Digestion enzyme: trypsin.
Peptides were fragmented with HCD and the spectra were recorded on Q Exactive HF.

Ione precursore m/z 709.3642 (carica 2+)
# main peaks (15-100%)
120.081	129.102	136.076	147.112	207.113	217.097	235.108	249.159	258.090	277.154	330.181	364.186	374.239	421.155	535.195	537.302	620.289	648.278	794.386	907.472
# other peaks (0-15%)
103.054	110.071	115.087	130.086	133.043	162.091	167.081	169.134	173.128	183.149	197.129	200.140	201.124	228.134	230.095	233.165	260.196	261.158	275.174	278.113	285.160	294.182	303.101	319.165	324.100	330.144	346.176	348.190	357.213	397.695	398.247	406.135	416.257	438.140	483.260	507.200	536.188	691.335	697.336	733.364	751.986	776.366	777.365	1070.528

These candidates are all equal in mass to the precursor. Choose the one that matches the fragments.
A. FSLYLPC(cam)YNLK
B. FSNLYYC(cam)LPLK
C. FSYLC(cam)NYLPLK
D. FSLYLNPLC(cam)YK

Option A. b and y ions matched: 11 for A, 3 for B, 4 for C and 7 for D.

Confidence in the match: 0.99
Fragment matches: F immonium at 120.081 | y1-H2O at 129.102 | y1-NH3 at 130.086 | C(cam) immonium at 133.043 | Y immonium at 136.076 | y1 at 147.112 | int SL-CO at 173.128 | int NL-CO at 200.140 | int SL at 201.124 | a2 at 207.113 | b2-H2O at 217.097 | int NL at 228.134 | int PC(cam)-CO at 230.095 | b2 at 235.108 | int LY-CO at 249.159 | int PC(cam) at 258.090 | y2 at 260.196 | int LY at 277.154 | int YN at 278.113 | int C(cam)Y at 324.100 | b3-H2O at 330.181 | int SLY-H2O at 346.176 | b3 at 348.190 | y3-NH3 at 357.213 | int SLY at 364.186 | y3 at 374.239 | y6++ at 397.695 | int PC(cam)Y at 421.155 | int C(cam)YN at 438.140 | int PC(cam)YN at 535.195 | y4 at 537.302 | int PC(cam)YNL at 648.278 | y5 at 697.336 | y6-NH3 at 777.365 | y6 at 794.386 | y7 at 907.472 | y8 at 1070.528